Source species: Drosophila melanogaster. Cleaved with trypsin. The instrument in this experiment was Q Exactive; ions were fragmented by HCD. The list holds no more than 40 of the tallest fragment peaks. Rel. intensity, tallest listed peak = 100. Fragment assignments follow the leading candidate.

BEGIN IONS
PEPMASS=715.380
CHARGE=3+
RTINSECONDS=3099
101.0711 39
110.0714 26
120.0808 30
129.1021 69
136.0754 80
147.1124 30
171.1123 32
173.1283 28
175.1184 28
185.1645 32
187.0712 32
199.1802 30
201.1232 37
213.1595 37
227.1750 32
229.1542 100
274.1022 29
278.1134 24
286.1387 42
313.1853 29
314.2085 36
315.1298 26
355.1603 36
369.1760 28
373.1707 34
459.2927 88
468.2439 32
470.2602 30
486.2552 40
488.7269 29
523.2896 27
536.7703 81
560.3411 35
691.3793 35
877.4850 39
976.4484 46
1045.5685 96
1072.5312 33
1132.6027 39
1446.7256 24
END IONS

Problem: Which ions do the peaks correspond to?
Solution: 147.1124: y1 | 459.2927: y4 | 560.3411: y5 | 691.3793: y6 | 877.4850: y8 | 1045.5685: y10 | 523.2896: y10 2+ | 1132.6027: y11 | 1446.7256: y14 | 171.1123: b2 | 286.1387: b3 | 486.2552: b5 | 129.1021: y1-H2O | 369.1760: b4-H2O | 468.2439: b5-H2O | 274.1022: internal GDT | 313.1853: internal PSK | 314.2085: internal TVL | 315.1298: internal GEQ | 373.1707: internal GDTV | 101.0711: immonium Q

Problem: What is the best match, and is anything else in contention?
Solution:
1. IGDTVLVGEQSPASVMTPSKK - 99%

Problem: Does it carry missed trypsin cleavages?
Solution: missed=1; after K20.

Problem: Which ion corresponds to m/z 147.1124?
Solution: The ion y1 gives the peak at m/z 147.1124; it corresponds to the last residue (K), charge 1+.

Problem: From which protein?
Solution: FACT complex subunit spt16 (dre4, Q8IRG6), residues 404 to 424.